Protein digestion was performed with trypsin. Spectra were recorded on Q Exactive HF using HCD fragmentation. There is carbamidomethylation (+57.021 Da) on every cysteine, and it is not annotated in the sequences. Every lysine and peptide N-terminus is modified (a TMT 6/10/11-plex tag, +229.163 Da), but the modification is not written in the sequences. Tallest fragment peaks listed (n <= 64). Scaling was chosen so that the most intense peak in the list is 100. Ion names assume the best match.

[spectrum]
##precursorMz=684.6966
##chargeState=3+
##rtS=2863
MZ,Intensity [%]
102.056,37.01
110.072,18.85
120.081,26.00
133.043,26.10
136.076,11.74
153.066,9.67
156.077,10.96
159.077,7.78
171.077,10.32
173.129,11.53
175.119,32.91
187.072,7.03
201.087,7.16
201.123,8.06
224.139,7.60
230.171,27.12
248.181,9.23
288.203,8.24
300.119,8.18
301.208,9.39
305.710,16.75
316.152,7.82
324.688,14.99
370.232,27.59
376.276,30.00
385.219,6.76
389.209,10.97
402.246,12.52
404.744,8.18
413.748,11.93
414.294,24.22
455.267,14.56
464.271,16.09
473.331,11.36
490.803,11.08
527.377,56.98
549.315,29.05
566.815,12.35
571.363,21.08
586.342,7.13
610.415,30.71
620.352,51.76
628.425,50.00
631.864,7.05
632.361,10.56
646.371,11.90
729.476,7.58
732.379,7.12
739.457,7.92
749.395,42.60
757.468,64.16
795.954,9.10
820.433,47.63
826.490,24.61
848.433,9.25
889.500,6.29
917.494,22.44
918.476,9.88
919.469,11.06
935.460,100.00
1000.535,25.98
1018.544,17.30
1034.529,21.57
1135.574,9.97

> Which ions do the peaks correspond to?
{"y8": 935.460, "b5": 757.468, "b3": 527.377, "y5": 620.352, "b4": 628.425, "y7": 820.433, "y6": 749.395, "imm E": 102.056, "y1": 175.119, "b4-18": 610.415, "y4": 549.315, "cleaved tag": 230.171, "imm C(cam)": 133.043, "imm F": 120.081, "b7-18": 1000.535, "b2": 414.294, "b6": 917.494, "y9": 1034.529, "b7": 1018.544, "y3": 402.246, "internal-TV-28": 173.129, "y10": 1135.574, "b1": 301.208, "y2": 288.203, "internal-TV": 201.123, "b5-18": 739.457, "internal-TVD": 316.152, "internal-DA-28": 159.077, "a5": 729.476, "internal-AE": 201.087, "internal-DA": 187.072, "y3-17": 385.219, "a6": 889.500}

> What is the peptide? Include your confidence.
- ALLTECTVDAEAFNLR - firm

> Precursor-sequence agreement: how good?
The error is +5.8 ppm relative to the theoretical m/z of 684.6926.